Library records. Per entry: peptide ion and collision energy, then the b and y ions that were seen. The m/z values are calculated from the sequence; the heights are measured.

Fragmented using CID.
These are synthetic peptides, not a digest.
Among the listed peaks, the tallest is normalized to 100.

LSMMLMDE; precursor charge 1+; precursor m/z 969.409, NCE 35
332.164 Th / 16 b3
394.128 Th / 2 y3
463.204 Th / 14 b4
507.212 Th / 15 y4
576.288 Th / 94 b5
638.252 Th / 21 y5
707.329 Th / 64 b6
769.293 Th / 22 y6
822.356 Th / 100 b7
856.325 Th / 12 y7

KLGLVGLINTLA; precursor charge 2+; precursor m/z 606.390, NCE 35
203.139 Th / 6 y2
242.186 Th / 3 b2
284.694 Th / 3 b6++
304.187 Th / 3 y3
397.779 Th / 3 b8++
412.292 Th / 25 b4
418.230 Th / 11 y4
505.324 Th / 58 b10++
511.360 Th / 38 b5
531.314 Th / 20 y5
561.866 Th / 100 b11++
568.382 Th / 8 b6
681.466 Th / 43 b7
701.419 Th / 12 y7
794.550 Th / 48 b8
800.488 Th / 12 y8
908.593 Th / 14 b9
970.593 Th / 3 y10
1009.640 Th / 48 b10

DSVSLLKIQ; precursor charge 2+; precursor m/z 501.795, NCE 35
147.076 Th / 4 y1
203.066 Th / 4 b2
260.160 Th / 29 y2
302.135 Th / 11 b3
351.231 Th / 2 y6++
372.219 Th / 1 b7++
388.255 Th / 52 y3
389.167 Th / 23 b4
400.766 Th / 22 y7++
444.282 Th / 1 y8++
614.424 Th / 30 y5
615.335 Th / 38 b6
701.456 Th / 100 y6
743.430 Th / 8 b7
800.524 Th / 8 y7
856.514 Th / 25 b8

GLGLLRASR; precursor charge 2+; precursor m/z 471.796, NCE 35
171.113 Th / 8 b2
175.119 Th / 15 y1
228.134 Th / 16 b3
245.148 Th / 4 y4++
262.151 Th / 5 y2
301.690 Th / 3 y5++
333.188 Th / 17 y3
341.218 Th / 8 b4
358.232 Th / 9 y6++
384.740 Th / 5 b8++
386.743 Th / 29 y7++
443.285 Th / 29 y8++
454.302 Th / 100 b5
489.289 Th / 4 y4
602.373 Th / 9 y5
610.404 Th / 10 b6
681.441 Th / 5 b7
715.457 Th / 3 y6
768.473 Th / 23 b8
772.479 Th / 5 y7

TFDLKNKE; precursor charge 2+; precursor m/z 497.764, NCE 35
148.060 Th / 6 y1
249.123 Th / 30 b2
276.155 Th / 5 y2
316.192 Th / 6 y5++
360.190 Th / 9 b6++
364.150 Th / 40 b3
373.706 Th / 29 y6++
390.198 Th / 14 y3
424.237 Th / 17 b7++
447.240 Th / 23 y7++
477.234 Th / 8 b4
518.293 Th / 20 y4
605.329 Th / 4 b5
631.377 Th / 31 y5
719.372 Th / 7 b6
746.404 Th / 100 y6
847.467 Th / 16 b7
893.473 Th / 2 y7

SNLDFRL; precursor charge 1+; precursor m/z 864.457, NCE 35
288.203 Th / 2 y2
430.193 Th / 2 b4
435.271 Th / 100 y3
550.298 Th / 3 y4
577.262 Th / 4 b5
663.382 Th / 2 y5
733.363 Th / 20 b6

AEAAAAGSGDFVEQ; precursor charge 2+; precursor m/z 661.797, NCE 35
201.087 Th / 4 b2
272.124 Th / 16 b3
276.119 Th / 28 y2
343.161 Th / 20 b4
375.187 Th / 9 y3
414.198 Th / 36 b5
485.235 Th / 55 b6
522.256 Th / 13 y4
542.257 Th / 22 b7
629.289 Th / 58 b8
637.283 Th / 17 y5
686.310 Th / 5 b9
694.304 Th / 46 y6
781.336 Th / 25 y7
801.337 Th / 14 b10
838.358 Th / 100 y8
909.395 Th / 95 y9
948.406 Th / 20 b11
980.432 Th / 50 y10
1047.474 Th / 97 b12
1051.469 Th / 12 y11
1176.517 Th / 84 b13

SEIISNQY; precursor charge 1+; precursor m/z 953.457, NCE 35
310.140 Th / 6 y2
330.166 Th / 20 b3
424.183 Th / 11 y3
443.250 Th / 25 b4
511.215 Th / 34 y4
530.282 Th / 8 b5
624.299 Th / 43 y5
644.325 Th / 18 b6
737.383 Th / 64 y6
772.384 Th / 100 b7

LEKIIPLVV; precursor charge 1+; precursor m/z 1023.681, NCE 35
330.239 Th / 1 y3
371.229 Th / 4 b3
427.292 Th / 14 y4
484.313 Th / 14 b4
540.376 Th / 6 y5
597.397 Th / 71 b5
653.460 Th / 1 y6
694.450 Th / 4 b6
781.555 Th / 5 y7
807.534 Th / 18 b7
906.602 Th / 100 b8

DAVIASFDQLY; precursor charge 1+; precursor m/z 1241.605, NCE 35
557.293 Th / 1 b6
685.319 Th / 2 y5
704.361 Th / 2 b7
772.351 Th / 5 y6
819.388 Th / 4 b8
843.388 Th / 5 y7
947.447 Th / 18 b9
956.472 Th / 6 y8
1060.531 Th / 100 b10

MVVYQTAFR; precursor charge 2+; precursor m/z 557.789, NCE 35
175.119 Th / 2 y1
231.116 Th / 30 b2
322.187 Th / 11 y2
330.185 Th / 20 b3
393.224 Th / 9 y3
442.735 Th / 32 y7++
492.269 Th / 3 y8++
493.248 Th / 8 b4
494.272 Th / 19 y4
621.307 Th / 11 b5
622.331 Th / 21 y5
722.354 Th / 6 b6
785.394 Th / 54 y6
793.391 Th / 7 b7
884.462 Th / 100 y7
940.460 Th / 4 b8
983.531 Th / 4 y8